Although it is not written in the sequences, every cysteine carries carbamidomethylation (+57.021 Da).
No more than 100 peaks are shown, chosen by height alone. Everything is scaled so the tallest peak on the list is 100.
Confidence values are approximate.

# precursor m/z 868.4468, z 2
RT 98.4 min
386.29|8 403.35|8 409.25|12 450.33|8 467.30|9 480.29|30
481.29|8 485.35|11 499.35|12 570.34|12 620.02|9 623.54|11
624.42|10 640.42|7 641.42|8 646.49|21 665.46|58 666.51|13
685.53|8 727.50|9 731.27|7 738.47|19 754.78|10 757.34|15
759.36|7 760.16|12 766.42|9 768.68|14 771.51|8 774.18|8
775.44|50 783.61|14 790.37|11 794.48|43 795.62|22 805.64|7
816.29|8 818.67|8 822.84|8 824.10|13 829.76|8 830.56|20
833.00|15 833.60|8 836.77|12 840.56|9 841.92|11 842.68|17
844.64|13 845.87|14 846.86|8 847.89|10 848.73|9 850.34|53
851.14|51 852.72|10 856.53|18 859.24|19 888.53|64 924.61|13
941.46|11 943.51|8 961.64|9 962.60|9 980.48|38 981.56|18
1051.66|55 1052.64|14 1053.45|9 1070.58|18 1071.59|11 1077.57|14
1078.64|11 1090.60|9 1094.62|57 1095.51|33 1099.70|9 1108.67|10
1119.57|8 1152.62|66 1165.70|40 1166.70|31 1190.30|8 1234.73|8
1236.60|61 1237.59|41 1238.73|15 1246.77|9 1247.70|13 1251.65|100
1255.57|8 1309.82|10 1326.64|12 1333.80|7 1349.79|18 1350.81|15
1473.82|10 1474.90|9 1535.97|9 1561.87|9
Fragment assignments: 403.35 (y3), 646.49 (y5), 775.44 (y6), 888.53 (y7), 1051.66 (y8), 1152.62 (y9), 1251.65 (y10), 783.61 (y13 2+), 485.35 (b5), 685.53 (b7), 961.64 (b9), 1090.60 (b10), 1561.87 (b14), 1234.73 (y10-NH3), 467.30 (b5-H2O), 830.56 (b8-H2O), 943.51 (b9-H2O), 1052.64 (y8 M+1)
Proposed peptide: VAQSVVTYLENEDIR
Assignment confidence: near certain, 99%
Modified residues: none
Molecular formula: C75H122N20O27
Error: +0.1 ppm
Matched intensity: 27%
Backbone bonds with an ion: 9 of 14
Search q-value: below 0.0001
Taxon: Staphylococcus aureus
Precursor neutral mass: 1734.879 Da
Order not shown by the fragments: V1-A2, Q3-V5, N11-E12, D13-I14

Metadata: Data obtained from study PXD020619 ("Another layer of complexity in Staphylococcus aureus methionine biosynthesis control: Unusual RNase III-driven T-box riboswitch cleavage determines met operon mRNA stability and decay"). The sample derives from Staphylococcus aureus subsp. aureus str. Newman. enzyme=trypsin. Fragmentation: CID. Fragment m/z values are accurate only to about 0.5.